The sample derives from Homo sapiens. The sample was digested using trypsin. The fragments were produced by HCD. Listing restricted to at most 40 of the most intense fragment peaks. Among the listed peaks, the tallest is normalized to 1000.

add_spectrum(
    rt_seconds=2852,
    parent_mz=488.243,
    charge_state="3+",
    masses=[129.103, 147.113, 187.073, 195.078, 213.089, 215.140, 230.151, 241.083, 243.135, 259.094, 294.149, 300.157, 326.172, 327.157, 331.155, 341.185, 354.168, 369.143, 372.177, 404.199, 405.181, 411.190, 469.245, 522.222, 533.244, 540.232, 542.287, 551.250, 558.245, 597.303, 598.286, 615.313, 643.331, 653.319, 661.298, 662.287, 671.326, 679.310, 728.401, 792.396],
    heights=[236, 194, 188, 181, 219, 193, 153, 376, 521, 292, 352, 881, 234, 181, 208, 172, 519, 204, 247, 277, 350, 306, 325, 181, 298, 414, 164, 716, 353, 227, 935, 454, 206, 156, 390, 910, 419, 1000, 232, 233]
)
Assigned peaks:
y1-H2O	129.103
y1	147.113
internal-EG	187.073
internal-EL-CO	215.140
y2-CH4SO	230.151
b2-H2O	241.083
internal-EL	243.135
b2	259.094
y2	294.149
internal-LEG	300.157
y5-H2O++	331.155
b3-H2O	354.168
b3	372.177
y3-H2O	404.199
y3-NH3	405.181
y4-H2O	533.244
b5-H2O	540.232
y4	551.250
b5	558.245
y5-CH4SO	615.313
a6	643.331
b6-H2O	653.319
y5-H2O	661.298
y5-NH3	662.287
b6	671.326
y5	679.310
y6-CH4SO	728.401
y6	792.396
Potential peptides:
1. EELEGLIQEQM(ox)K	confident
Monoisotopic mass: 1461.7021 Da
Share of listed intensity explained: 76%
Cleavages seen: 8 of 11
From protein: Beta-adducin (ADD2, P35612)
Protein's organism: Homo sapiens